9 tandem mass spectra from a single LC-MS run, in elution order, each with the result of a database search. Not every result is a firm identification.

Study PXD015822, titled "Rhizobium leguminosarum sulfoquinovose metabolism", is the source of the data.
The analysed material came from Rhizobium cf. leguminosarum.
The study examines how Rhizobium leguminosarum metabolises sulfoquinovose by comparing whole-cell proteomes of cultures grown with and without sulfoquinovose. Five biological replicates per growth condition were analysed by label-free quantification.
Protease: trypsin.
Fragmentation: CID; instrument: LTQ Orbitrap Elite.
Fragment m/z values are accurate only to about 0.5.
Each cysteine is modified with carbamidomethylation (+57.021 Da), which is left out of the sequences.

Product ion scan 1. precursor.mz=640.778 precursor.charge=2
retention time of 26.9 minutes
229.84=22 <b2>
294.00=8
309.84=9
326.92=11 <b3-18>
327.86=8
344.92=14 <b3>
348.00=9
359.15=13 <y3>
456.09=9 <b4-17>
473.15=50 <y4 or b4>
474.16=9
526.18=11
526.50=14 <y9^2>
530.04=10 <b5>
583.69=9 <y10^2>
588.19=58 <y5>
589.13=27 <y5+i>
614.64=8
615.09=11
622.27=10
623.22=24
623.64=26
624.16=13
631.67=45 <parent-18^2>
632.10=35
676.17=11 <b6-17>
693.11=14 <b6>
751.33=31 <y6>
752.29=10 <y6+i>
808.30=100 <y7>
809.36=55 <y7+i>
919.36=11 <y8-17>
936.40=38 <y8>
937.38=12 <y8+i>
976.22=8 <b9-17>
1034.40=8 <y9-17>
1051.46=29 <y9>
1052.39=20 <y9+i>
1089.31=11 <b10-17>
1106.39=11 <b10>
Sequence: NDDQGYDNALR [firm, 99%]
Order not fixed by the main ion series: D7-N8, A9-L10

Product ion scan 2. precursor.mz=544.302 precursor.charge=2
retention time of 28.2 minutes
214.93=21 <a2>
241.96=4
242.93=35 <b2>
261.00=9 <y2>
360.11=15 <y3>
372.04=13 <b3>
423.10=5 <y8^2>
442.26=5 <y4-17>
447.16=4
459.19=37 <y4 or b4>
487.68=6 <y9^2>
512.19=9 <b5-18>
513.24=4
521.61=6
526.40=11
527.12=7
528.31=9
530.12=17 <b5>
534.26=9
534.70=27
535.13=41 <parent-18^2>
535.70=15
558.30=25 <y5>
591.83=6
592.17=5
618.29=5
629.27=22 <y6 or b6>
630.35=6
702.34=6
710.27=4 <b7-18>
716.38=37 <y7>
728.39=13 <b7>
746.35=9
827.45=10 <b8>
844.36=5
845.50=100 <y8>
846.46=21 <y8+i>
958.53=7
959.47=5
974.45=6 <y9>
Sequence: LEESAVVVNK [firm, 99%]
Order not fixed by the main ion series: S4-A5, N9-K10

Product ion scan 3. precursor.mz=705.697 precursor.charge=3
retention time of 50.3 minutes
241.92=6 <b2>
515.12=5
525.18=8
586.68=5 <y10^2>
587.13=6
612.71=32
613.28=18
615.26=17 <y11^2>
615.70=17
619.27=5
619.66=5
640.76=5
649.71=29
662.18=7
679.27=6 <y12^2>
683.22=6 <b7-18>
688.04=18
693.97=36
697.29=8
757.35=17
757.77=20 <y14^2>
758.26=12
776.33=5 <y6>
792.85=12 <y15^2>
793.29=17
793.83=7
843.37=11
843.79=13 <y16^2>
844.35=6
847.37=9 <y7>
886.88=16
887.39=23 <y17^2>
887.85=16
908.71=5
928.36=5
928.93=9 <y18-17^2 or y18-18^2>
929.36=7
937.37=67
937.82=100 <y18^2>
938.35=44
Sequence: LQTSTAVGQGPDIATYHLSR [good, 90%]
Order not fixed by the main ion series: L1-Q2, V7-G8, P11-I13, T15-R20

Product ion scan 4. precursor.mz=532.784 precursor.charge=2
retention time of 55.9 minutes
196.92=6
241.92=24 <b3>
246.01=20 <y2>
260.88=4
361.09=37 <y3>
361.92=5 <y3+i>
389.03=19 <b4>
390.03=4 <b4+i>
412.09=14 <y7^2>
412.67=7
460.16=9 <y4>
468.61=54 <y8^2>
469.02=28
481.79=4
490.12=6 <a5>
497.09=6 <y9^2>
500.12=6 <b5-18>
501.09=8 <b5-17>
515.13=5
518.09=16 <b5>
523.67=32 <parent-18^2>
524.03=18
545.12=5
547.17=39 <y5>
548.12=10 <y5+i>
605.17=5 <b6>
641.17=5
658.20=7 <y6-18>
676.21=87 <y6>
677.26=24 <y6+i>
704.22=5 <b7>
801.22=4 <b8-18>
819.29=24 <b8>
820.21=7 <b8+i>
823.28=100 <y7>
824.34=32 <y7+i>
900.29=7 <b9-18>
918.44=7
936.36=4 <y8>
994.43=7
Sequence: AGLFESVDVK [firm, 99%]
Order not fixed by the main ion series: V9-K10

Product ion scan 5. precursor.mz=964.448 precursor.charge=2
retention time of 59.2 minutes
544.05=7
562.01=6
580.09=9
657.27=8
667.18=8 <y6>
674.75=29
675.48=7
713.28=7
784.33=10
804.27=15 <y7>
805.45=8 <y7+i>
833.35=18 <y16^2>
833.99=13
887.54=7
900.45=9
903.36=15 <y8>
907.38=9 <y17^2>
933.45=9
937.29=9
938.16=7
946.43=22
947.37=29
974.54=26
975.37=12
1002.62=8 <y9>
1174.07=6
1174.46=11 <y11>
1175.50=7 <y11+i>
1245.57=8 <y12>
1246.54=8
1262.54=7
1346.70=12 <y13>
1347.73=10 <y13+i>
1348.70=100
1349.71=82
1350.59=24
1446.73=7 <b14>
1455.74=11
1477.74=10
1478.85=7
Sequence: DFGYVTAGDVVHGQYGSR [firm, 99%]
Order not fixed by the main ion series: G3-V5, G8-D9, G13-Q14, Y15-R18

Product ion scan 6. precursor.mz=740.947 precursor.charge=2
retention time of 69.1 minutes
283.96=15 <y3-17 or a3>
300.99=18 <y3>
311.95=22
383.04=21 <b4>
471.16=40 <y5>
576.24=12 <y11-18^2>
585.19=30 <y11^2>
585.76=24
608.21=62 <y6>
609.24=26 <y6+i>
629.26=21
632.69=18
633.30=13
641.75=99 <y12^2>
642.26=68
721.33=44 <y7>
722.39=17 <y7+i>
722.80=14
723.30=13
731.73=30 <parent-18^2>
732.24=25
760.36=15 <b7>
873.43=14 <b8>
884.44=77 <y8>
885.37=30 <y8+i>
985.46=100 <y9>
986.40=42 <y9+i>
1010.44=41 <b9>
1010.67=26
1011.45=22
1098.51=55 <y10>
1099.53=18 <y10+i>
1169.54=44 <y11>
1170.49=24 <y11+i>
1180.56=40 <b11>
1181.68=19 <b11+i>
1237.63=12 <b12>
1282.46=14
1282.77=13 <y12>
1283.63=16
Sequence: VVIALTYIHGIGPK [firm, 99%]
Order not fixed by the main ion series: G10-I11, P13-K14

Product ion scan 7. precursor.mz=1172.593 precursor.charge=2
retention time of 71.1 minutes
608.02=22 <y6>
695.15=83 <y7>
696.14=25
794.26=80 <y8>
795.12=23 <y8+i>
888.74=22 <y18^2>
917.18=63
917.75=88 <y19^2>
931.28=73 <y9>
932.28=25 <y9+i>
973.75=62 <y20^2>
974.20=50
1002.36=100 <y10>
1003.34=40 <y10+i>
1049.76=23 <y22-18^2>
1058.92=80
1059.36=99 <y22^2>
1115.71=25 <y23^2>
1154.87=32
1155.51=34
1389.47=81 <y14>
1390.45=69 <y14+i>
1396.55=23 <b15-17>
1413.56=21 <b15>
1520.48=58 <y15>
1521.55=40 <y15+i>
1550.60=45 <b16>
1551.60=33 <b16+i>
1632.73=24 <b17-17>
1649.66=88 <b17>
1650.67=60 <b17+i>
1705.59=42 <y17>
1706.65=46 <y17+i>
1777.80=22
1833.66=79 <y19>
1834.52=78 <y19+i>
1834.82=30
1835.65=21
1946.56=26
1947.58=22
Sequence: NIGIIGAGQMGCGIAHVSAAAGYR [good, 90%]
Order not fixed by the main ion series: G3-I4, G8-Q9, G11-I14, A19-R24

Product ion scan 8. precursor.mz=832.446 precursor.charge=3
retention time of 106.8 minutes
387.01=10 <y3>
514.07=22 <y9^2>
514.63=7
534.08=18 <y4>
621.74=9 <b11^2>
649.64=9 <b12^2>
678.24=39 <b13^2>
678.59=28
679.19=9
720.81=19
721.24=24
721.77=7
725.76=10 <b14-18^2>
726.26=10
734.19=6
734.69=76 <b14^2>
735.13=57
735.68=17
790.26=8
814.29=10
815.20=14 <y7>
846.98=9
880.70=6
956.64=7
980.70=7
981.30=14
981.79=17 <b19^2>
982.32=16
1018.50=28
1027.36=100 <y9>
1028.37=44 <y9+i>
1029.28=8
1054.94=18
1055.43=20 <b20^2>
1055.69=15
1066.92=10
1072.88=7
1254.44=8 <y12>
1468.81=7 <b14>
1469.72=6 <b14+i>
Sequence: LLDRPDIISFAGGIPDPALFPDR [good, 90%]
Order not fixed by the main ion series: L1-A11, P15-D16, P17-L19, P21-R23

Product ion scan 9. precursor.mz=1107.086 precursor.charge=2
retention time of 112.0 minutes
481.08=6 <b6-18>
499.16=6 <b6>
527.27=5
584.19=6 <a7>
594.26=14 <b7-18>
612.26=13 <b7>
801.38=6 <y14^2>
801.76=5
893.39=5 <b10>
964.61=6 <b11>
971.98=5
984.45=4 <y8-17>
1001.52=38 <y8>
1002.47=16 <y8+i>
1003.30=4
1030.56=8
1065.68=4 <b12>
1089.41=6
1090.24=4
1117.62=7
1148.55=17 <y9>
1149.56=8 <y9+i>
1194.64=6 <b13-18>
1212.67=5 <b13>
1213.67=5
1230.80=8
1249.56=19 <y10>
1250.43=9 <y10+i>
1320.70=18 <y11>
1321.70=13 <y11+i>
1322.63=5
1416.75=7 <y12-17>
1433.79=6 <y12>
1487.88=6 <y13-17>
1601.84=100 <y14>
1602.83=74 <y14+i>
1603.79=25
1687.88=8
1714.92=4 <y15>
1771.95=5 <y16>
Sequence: EAAGLGIPALATFPNIEMELR [tentative, 60%] or EAAGLGIPAIATFPNIEMELR [speculative, 30%]